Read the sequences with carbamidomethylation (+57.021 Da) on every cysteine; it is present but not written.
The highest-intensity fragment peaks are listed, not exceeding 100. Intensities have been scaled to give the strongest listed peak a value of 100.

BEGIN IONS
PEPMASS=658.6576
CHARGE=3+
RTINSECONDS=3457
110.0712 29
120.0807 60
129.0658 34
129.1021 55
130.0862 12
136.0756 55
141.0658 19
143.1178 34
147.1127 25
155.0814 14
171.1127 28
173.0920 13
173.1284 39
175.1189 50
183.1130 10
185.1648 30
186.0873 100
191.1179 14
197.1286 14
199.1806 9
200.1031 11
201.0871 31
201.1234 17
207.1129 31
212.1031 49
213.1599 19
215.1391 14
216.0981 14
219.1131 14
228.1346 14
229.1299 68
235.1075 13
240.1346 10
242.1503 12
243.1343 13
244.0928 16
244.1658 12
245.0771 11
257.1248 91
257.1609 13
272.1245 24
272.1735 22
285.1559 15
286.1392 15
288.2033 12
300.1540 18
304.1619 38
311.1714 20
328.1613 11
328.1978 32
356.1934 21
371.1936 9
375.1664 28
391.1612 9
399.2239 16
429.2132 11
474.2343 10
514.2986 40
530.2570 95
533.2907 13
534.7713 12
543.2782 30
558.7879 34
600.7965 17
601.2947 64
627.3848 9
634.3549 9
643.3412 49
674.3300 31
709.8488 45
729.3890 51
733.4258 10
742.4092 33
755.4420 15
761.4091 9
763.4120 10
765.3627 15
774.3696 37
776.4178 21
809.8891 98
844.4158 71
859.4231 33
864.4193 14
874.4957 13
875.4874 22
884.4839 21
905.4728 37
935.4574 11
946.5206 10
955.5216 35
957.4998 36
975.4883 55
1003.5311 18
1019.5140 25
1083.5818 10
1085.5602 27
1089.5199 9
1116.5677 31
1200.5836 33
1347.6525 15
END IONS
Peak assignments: 175.1189: y(1) +R, 304.1619: y(2) +E, 530.2570: y(4) +PE, 601.2947: y(5) +A, 729.3890: y(6) +K, 844.4158: y(7) +D, 957.4998: y(8) +I, 1085.5602: y(9) +Q, 543.2782: y(9)++, 1200.5836: y(10) +D, 600.7965: y(10)++, 1347.6525: y(11) +F, 674.3300: y(11)++, 709.8488: y(12)++ +A, 809.8891: y(14)++ +AQ(+0.98), 859.4231: y(15)++ +V, 129.0658: b(2) +AG, 186.0873: b(3) +G, 257.1248: b(4) +A, 356.1934: b(5) +V, 534.7713: y(9)-NH3++, 765.3627: y(13)-H2O++, 229.1299: a(4), 328.1978: a(5), 143.1178: AV-CO internal, 171.1127: AV internal, 173.0920: AQ(+0.98)-CO internal, 191.1179: AF-CO internal, 201.0871: AQ(+0.98) internal, 216.0981: DQ-CO internal, 219.1131: AF internal, 228.1346: GAV internal, 242.1503: QI internal, 244.0928: DQ internal, 272.1245: AQ(+0.98)A internal, 285.1559: GGAV internal, 300.1540: VAQ(+0.98) internal, 371.1936: AVAQ(+0.98) internal, 391.1612: FDQ internal, 120.0807: imm F
Putative peptide: AGGAVAQ(+0.98)AFDQIDKAPEER
How sure: 0.95
PTMs: deamidation on Q7
Elemental formula: C84H132N24O31
Mass error: +1.0 ppm

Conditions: Digestion protease: trypsin. Fragment spectra were generated by HCD and measured on Orbitrap Exploris 480.